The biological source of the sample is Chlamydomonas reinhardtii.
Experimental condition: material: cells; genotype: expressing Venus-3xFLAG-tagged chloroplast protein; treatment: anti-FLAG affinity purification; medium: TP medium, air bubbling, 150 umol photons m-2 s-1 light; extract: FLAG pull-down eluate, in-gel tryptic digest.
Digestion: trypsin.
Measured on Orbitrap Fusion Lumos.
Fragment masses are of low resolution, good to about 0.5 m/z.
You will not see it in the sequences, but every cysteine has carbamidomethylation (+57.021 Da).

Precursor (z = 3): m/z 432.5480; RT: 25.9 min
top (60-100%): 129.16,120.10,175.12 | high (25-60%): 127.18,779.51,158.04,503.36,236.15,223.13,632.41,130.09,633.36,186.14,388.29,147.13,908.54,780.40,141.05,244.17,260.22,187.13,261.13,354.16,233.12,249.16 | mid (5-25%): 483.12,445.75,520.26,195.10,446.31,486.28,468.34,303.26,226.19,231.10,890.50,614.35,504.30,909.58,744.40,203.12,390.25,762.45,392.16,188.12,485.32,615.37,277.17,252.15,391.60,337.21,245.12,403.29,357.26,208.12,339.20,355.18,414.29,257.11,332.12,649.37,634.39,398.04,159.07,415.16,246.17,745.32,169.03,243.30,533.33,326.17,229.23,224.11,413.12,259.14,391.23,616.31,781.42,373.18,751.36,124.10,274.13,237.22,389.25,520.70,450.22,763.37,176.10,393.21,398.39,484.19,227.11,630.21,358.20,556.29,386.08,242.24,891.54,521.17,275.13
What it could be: {"NAAMEFEDKLK": "99%"}
PTMs: none
Intensity explained: 36%
Bonds covered: 8 of 10
Source protein: Translation initiation factor IF-2, chloroplastic (CHLRE_07g341850v5, A0A2K3DKN2)
Location: 706-716
Interpreted peaks: [(129.16, "y1-H2O"), (120.10, "Imm-F"), (779.51, "y6"), (158.04, "a2"), (503.36, "y4"), (632.41, "y5"), (186.14, "b2"), (388.29, "y3 or b4"), (147.13, "y1"), (908.54, "y7"), (780.40, "y6 iso1"), (260.22, "y2"), (520.26, "y8++"), (504.30, "y4 iso1"), (909.58, "y7 iso1"), (390.25, "y6++"), (485.32, "y4-H2O"), (257.11, "b3"), (259.14, "b5++"), (242.24, "y2-H2O")]